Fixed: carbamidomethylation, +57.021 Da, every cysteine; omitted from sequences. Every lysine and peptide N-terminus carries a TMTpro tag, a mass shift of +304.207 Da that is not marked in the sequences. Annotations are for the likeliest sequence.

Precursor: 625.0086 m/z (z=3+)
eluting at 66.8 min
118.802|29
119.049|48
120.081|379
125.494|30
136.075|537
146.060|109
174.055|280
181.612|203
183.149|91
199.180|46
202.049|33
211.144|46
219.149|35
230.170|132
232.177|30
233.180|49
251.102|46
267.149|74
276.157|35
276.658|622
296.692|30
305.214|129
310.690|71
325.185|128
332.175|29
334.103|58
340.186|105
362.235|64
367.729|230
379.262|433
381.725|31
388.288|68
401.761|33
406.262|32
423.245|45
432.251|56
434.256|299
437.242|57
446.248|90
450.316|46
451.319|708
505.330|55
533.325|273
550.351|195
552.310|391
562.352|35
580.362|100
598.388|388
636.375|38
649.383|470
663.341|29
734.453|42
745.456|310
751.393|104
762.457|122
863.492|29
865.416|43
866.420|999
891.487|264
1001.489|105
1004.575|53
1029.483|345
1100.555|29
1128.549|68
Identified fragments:
imm. F 120.08
imm. Y 136.08
cleaved tag 305.21
int. W[Dioxidation]D 334.10
a1 406.26
b1 434.26
y1 451.32
a2 505.33
b2 533.33
y2 598.39
y3 745.46
b3 751.39
b4 866.42
a5 1001.49
b5 1029.48
a6 1100.56
b6 1128.55
Shortlist:
1. EVW[Dioxidation]DYVFFK (fairly confident, 90%)
Modifications: dioxidation on W3; Chemical formula: C79[13C]14H131N13[15N]4O23; Calculated mass: 1871.9955 Da; Precursor mass error: +4.5 ppm; Intensity explained: 48%; Cleavages seen: 8 of 8; From protein: Leucine--tRNA ligase, cytoplasmic (LARS1, Q9P2J5); Neutral mass: 1872.004 Da

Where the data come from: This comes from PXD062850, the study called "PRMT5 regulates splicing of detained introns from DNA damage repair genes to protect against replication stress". The biological source of the sample is Homo sapiens. Experimental condition: material: Merkel cell carcinoma cells. The protease here was trypsin. The spectra come from Orbitrap Eclipse, and fragmentation was by HCD.